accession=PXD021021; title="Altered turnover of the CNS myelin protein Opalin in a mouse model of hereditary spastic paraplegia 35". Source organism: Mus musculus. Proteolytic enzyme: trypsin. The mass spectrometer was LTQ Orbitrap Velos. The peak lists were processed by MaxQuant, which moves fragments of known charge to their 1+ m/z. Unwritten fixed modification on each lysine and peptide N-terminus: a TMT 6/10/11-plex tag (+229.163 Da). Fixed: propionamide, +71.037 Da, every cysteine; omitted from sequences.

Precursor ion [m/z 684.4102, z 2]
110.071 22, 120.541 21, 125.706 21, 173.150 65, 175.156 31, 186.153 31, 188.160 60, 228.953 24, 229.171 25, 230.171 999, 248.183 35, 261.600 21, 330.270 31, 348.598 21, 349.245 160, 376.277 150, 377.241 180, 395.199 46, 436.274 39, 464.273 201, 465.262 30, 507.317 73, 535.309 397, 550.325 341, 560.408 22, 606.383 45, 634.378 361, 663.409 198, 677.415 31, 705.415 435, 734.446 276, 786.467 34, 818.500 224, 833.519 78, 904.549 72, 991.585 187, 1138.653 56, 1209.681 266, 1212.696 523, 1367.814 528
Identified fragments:
230.171  tag ion
349.245  a1
376.277  y1
377.241  b1
436.274  a2
464.273  b2
507.317  a3
535.309  b3
550.325  y2
606.383  a4
634.378  b4
663.409  y3
705.415  b5
734.446  y4
818.500  b6
833.519  y5
904.549  y6
991.585  y7
1367.814  p
Peptide matches:
1. FSAVALCK [confident, 99%]
Formula: C57[13C]8H108N12[15N]2O15S | Calculated mass: 1366.8048 Da | Error: +0.7 ppm | Matched intensity: 78% | Bond coverage: 7 of 7 | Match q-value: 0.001 | Source protein: Ubiquitin carboxyl-terminal hydrolase isozyme L1 (Uchl1, Q9R0P9) | Position in protein: 214-221 | Measured neutral mass: 1366.806 Da | Order not shown by the fragments: none